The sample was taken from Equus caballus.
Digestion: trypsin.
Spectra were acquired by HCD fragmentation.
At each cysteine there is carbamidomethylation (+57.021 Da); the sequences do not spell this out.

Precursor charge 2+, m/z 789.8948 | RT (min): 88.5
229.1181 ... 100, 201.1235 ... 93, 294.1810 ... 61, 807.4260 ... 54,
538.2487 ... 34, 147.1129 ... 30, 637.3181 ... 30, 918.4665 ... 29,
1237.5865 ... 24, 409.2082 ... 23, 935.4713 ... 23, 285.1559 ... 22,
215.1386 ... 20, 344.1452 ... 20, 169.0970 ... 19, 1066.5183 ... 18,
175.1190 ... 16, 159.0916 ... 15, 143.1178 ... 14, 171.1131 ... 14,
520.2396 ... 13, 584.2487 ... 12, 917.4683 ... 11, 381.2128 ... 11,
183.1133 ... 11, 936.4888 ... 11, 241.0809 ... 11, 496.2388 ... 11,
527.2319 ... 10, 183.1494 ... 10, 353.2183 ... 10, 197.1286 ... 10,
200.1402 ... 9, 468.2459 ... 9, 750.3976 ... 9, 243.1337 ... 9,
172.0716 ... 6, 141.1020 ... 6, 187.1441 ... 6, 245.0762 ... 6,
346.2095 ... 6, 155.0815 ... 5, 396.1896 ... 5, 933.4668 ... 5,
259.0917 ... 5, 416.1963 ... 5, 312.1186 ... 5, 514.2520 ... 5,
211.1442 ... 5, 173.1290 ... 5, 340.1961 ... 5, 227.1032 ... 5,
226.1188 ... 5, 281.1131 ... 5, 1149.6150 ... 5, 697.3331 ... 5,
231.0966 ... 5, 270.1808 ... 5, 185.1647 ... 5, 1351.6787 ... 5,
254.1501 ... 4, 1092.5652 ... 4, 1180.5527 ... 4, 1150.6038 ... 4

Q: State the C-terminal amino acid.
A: Residue: lysine (K).

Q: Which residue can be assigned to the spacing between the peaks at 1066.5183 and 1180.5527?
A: Gap: 114.0344 | Match: asparagine (N) | Residue mass: 114.0429

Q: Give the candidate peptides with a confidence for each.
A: VELGNMQGLVEDFK [99%]

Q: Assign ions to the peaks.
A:
m/z 147.1129: y1
m/z 294.1810: y2
m/z 409.2082: y3
m/z 538.2487: y4
m/z 637.3181: y5
m/z 750.3976: y6
m/z 807.4260: y7
m/z 935.4713: y8
m/z 468.2459: y8 2+
m/z 1066.5183: y9
m/z 1180.5527: y10
m/z 1237.5865: y11
m/z 229.1181: b2
m/z 520.2396: y4-H2O
m/z 917.4683: y8-H2O
m/z 918.4665: y8-NH3
m/z 381.2128: b4-H2O
m/z 496.2388: b5-NH3
m/z 201.1235: a2
m/z 143.1178: int(LG-CO)
m/z 171.1131: int(LG)
m/z 172.0716: int(GN)
m/z 215.1386: int(EL-CO)
m/z 243.1337: int(EL)
m/z 245.0762: int(ED)
m/z 270.1808: int(GLV)
m/z 285.1559: int(LGN)
m/z 344.1452: int(VED)
m/z 416.1963: int(LGNM)

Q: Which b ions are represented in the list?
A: b2.

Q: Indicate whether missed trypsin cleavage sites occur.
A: It has none.